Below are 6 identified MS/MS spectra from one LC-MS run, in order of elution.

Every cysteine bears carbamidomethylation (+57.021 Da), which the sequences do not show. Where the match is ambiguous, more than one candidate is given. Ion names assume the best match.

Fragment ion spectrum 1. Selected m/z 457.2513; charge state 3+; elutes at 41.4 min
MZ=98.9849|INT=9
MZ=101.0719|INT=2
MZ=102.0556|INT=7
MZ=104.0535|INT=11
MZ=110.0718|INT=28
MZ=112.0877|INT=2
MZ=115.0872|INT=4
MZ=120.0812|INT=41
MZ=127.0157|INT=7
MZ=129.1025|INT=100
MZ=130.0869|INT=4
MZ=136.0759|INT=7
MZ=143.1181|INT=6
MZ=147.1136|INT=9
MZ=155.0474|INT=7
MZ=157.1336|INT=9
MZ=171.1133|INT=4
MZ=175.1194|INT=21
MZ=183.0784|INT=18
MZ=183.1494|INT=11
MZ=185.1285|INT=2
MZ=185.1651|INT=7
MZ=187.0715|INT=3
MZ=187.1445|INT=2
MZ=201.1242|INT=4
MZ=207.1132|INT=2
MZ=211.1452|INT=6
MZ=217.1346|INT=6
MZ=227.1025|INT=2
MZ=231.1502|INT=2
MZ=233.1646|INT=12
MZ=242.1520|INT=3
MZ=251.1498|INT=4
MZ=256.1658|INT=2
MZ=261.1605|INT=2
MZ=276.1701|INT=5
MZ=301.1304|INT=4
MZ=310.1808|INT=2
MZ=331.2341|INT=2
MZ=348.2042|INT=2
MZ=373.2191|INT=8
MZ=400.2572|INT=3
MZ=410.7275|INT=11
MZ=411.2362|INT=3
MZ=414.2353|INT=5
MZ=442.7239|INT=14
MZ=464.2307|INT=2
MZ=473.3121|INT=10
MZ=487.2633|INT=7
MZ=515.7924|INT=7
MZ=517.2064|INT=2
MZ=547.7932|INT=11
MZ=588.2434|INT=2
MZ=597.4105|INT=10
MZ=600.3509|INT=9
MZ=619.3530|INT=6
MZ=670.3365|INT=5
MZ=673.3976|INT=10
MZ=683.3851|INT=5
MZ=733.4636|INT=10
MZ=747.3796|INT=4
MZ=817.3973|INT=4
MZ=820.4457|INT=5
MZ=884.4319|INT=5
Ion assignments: y1 175.1194 | y4 487.2633 | y5 600.3509 | y6 747.3796 | y7 884.4319 | y7^2 442.7239 | b2 276.1701 | b3 373.2191 | b9^2 547.7932 | y6-64 683.3851 | y7-64 820.4457 | y7-64^2 410.7275 | PLH internal 348.2042 | imm M 104.0535 | imm H 110.0718 | imm R-17 112.0877 | imm F 120.0812
Top hit: FKPLHM[+15.9949]LNPTR [99%]

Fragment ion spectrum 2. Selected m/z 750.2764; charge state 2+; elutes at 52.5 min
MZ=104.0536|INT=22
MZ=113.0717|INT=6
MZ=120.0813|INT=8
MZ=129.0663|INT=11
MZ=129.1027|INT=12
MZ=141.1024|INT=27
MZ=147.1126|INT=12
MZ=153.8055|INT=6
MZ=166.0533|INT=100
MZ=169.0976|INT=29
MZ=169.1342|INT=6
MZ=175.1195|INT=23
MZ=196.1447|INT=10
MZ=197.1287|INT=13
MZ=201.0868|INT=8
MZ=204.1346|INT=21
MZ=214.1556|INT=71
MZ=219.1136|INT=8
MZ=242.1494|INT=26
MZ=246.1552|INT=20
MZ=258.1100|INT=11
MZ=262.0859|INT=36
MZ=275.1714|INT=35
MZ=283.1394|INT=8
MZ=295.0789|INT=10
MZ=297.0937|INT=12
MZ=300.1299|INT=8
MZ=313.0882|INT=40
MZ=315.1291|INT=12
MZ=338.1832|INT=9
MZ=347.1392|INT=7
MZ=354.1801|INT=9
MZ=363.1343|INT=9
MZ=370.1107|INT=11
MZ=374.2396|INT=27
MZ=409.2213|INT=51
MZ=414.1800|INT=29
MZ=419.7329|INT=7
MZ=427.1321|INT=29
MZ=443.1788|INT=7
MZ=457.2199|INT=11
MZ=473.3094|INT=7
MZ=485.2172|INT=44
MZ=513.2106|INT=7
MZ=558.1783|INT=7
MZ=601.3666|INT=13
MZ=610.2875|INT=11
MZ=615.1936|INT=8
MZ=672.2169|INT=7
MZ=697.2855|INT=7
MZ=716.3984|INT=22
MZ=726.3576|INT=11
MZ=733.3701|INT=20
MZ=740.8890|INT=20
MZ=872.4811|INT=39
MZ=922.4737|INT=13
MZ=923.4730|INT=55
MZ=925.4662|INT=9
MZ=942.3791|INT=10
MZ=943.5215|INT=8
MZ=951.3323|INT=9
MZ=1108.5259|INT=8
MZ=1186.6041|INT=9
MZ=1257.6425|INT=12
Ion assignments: y1 166.0533 | y2 313.0882 | y3 370.1107 | y4 427.1321 | y5 558.1783 | y6 615.1936 | y7 672.2169 | b2 169.0976 | b5 354.1801 | b6 485.2172 | b11 942.3791 | y2-18 295.0789 | y4-64 363.1343 | y10-64 951.3323 | a2 141.1024 | a6 457.2199 | GGM[+15.9949] internal 262.0859 | PAGG internal 283.1394 | PAGGM internal 414.1800 | imm M 104.0536
Top hit: APAGGMPDMGGMGGM[+15.9949]M[+15.9949] [99%]
Likely co-fragmented peptide: QIAENAGVDGAVVAGK (2+), giving y1 147.1126 | y2 204.1346 | b2 242.1494 | y3 275.1714 | y4 374.2396 | y5 473.3094 | y7 601.3666 | y8 716.3984 | y10 872.4811 | y11 943.5215 | y13 1186.6041 | y14 1257.6425

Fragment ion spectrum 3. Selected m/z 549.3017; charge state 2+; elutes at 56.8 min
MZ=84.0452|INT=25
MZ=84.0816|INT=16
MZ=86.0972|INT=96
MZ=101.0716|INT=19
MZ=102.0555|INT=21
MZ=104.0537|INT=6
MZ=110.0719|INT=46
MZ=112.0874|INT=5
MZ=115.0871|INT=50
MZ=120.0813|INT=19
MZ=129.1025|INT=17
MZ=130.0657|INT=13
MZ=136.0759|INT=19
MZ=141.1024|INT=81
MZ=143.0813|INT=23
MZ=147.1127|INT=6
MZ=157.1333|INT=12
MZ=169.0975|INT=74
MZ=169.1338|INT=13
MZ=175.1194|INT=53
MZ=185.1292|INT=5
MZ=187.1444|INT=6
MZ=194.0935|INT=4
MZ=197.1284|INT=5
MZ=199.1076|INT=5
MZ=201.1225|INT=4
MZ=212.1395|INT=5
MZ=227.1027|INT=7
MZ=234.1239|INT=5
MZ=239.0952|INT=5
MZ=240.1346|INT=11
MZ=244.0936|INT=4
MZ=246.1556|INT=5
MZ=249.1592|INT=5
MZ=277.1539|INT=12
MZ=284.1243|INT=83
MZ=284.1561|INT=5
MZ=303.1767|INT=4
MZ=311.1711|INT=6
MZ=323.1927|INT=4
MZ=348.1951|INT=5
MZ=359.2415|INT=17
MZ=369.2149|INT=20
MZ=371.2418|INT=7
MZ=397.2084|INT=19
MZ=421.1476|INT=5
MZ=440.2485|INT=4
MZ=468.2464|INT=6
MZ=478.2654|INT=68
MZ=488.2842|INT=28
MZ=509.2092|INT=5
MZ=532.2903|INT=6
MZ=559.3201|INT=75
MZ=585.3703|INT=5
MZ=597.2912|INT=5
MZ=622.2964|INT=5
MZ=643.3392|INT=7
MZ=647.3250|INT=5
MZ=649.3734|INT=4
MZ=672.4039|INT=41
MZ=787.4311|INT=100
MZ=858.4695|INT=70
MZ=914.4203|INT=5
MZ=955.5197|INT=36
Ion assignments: y1 175.1194 | y2 246.1556 | y3 359.2415 | y4 488.2842 | y5 559.3201 | y6 672.4039 | y7 787.4311 | y8 858.4695 | y9 955.5197 | y9^2 478.2654 | b2 143.0813 | b3 240.1346 | b4 311.1711 | a2 115.0871 | a3 212.1395 | AP-28 internal 141.1024 | LA-28 internal 157.1333 | AP internal 169.0975 | LA internal 185.1292 | PAD internal 284.1243 | PADL internal 397.2084 | PADLA internal 468.2464 | PADLAE internal 597.2912 | imm E-18 84.0452 | imm L/I 86.0972 | imm E 102.0555 | imm R-17 112.0874
Top hit: AAPADLAELAR [99%]

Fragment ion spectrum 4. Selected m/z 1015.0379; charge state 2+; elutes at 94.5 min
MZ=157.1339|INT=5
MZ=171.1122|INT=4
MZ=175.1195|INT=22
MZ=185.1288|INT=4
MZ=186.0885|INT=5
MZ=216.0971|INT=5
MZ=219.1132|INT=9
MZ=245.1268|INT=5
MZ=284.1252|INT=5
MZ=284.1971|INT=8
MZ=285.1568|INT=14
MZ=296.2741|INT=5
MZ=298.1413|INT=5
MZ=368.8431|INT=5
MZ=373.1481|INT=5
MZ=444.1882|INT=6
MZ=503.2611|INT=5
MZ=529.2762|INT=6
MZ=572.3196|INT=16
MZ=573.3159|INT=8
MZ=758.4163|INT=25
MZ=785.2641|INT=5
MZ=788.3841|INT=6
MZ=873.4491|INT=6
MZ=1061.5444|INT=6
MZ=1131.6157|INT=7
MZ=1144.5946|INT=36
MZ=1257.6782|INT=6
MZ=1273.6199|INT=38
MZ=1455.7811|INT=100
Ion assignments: y1 175.1195 | y7 758.4163 | y8 873.4491 | y11 1144.5946 | y12 1257.6782 | y14 1455.7811 | b2 219.1132 | b5 503.2611 | AL-28 internal 157.1339 | IG internal 171.1122 | AL internal 185.1288 | AN internal 186.0885 | LNG internal 285.1568
Top hit: FALNGAPTIGTLDGANVEIR [90%]

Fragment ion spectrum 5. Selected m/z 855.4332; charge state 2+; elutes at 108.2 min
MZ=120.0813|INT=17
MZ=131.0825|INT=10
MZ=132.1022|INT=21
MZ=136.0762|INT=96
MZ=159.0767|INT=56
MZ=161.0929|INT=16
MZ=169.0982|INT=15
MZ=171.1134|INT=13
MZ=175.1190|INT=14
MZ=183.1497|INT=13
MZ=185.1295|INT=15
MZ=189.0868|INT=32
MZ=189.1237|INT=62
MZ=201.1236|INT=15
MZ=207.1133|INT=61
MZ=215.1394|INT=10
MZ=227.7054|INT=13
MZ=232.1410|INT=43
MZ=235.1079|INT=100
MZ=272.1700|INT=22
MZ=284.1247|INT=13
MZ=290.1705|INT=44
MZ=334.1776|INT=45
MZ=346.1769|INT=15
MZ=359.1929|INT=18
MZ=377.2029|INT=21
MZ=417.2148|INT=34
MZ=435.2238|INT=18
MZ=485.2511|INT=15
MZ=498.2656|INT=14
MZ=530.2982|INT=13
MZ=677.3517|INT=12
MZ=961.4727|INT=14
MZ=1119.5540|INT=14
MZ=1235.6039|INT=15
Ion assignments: y1 132.1022 | y2 189.1237 | y3 290.1705 | y4 377.2029 | b2 235.1079 | b3 334.1776 | b4 435.2238 | b6 677.3517 | y2-18 171.1134 | y4-18 359.1929 | b4-18 417.2148 | b5-18 530.2982 | a2 207.1133 | TG-28 internal 131.0825 | TG internal 159.0767 | ST-28 internal 161.0929 | ST internal 189.0868 | VT internal 201.1236 | TL internal 215.1394 | imm Y 136.0762
Top hit: AYVTLEAGNSIDVSTGL [99%]

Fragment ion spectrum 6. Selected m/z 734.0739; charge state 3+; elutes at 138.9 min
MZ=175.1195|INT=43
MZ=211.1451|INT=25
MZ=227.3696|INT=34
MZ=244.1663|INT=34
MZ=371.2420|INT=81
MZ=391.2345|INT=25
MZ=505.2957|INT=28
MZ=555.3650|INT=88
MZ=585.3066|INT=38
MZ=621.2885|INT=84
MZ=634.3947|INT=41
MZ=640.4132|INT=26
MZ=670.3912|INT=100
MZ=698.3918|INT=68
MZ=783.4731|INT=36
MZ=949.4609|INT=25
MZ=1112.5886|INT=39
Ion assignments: y1 175.1195 | y3 371.2420 | y5 555.3650 | y6 670.3912 | y7 783.4731 | y10 1112.5886 | b6 585.3066 | b7 698.3918 | b7-64 634.3947 | LP internal 211.1451 | PPPV internal 391.2345 | PPPVDD internal 621.2885
Top hit: LGM[+15.9949]PGLLPPPVDDVLDAIPVR [90%]

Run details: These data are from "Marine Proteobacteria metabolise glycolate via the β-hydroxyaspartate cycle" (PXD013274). The biological material was derived from Paracoccus denitrificans PD1222. The study asks how marine Proteobacteria assimilate glyoxylate derived from glycolate, and proposes the β-hydroxyaspartate cycle. The proteome of Paracoccus denitrificans grown on glycolate was compared with growth on succinate, with four replicate cultures per carbon source. The sample: strain: PD1222; material: cells; time: mid-exponential phase; extract: SDS lysate, tryptic peptides (SP3). The peptides result from digestion with trypsin. Instrument for these spectra: Q Exactive.